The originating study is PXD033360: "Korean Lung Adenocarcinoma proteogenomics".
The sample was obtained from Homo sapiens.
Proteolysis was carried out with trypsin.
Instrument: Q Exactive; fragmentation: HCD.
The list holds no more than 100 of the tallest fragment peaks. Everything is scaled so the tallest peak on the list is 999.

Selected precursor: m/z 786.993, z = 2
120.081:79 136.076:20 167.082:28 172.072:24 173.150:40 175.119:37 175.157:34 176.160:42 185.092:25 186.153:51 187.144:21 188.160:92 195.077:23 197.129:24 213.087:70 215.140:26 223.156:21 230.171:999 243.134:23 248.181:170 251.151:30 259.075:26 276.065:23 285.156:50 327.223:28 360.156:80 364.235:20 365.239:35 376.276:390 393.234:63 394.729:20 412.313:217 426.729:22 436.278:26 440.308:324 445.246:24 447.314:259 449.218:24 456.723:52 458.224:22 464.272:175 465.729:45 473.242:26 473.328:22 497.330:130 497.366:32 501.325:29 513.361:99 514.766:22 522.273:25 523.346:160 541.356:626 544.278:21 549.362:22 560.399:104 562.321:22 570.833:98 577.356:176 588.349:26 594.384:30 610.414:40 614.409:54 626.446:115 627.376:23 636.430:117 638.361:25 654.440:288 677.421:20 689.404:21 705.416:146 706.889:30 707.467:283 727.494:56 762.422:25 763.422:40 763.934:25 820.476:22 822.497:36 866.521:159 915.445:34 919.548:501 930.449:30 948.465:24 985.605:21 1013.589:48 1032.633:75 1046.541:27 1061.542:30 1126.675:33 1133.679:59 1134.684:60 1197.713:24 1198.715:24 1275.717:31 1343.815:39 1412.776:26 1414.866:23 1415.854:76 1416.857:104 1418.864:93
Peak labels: 376.276 -> y1+ +K[+229.1629], 447.314 -> y2+ +A, 560.399 -> y3+ +L, 707.467 -> y4+ +F, 822.497 -> y5+ +D, 919.548 -> y6+ +P, 1032.633 -> y7+ +L, 1133.679 -> y8+ +T, 327.223 -> b1+ +[+229.1629]-P, 440.308 -> b2+ +L, 541.356 -> b3+ +T, 654.440 -> b4+ +L, 866.521 -> b6+ +PD, 1013.589 -> b7+ +F, 1126.675 -> b8+ +L, 1197.713 -> b9+ +A, 523.346 -> b3-H2O+, 636.430 -> b4-H2O+, 412.313 -> a2+, 513.361 -> a3+, 626.446 -> a4+, 185.092 -> int. PD-CO, 187.144 -> int. LT-CO, 197.129 -> int. LT-H2O, 213.087 -> int. PD, 215.140 -> int. LT, 360.156 -> int. PDF, 473.242 -> int. LPDF, 544.278 -> int. PDFLA, 120.081 -> imm F, 230.171 -> intact tag, 1134.684 -> y8+ isotope, 1198.715 -> b9+ isotope
Suggested sequence: [+229.1629]-PLTLPDFLAK[+229.1629]
Certainty: 99%
Chemical formula: C70[13C]8H127N13[15N]2O18
Monoisotopic mass: 1571.9693 Da
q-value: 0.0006
Protein match: Adenosine deaminase (ADA, P00813)
Measured neutral mass: 1571.971 Da
Order not shown by the fragments: none